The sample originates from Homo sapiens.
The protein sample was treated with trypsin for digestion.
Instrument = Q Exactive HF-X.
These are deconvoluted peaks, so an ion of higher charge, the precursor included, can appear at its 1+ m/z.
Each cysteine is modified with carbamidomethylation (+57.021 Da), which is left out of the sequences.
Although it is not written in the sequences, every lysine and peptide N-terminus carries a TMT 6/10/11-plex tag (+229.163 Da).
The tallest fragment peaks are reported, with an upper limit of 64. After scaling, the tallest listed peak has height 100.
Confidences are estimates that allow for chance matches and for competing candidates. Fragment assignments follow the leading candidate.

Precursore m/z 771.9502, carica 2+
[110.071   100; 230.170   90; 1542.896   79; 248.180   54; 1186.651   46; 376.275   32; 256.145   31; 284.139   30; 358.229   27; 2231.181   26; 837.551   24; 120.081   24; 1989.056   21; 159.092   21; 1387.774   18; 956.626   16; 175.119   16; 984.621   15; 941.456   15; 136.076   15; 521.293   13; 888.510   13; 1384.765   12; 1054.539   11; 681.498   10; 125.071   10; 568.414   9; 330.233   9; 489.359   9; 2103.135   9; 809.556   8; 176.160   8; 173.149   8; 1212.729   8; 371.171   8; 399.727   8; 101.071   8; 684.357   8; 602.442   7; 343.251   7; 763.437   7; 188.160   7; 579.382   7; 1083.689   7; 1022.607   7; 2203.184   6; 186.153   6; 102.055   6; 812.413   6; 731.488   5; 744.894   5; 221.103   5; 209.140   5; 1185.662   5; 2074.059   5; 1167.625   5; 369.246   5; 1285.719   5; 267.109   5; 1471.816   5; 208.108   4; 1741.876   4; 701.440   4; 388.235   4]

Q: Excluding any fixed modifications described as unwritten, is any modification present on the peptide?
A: No, none.

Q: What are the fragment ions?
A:
376.275	y1
489.359	y2
602.442	y3
731.488	y4
1022.607	y6
1185.662	y7
358.229	b1
521.293	b2
684.357	b3
812.413	b4
941.456	b5
1054.539	b6
1167.625	b7
330.233	a1
763.437	prec-NH3++
1542.896	prec
101.071	imm Q
102.055	imm E
136.076	imm Y
230.170	cleaved tag

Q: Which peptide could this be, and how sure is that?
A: QYYQELLK (prob. 0.99)

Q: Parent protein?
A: Dystonin (DST, Q03001), residues 1046 to 1053.

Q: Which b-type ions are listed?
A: b1, b2, b3, b4, b5, b6 and b7.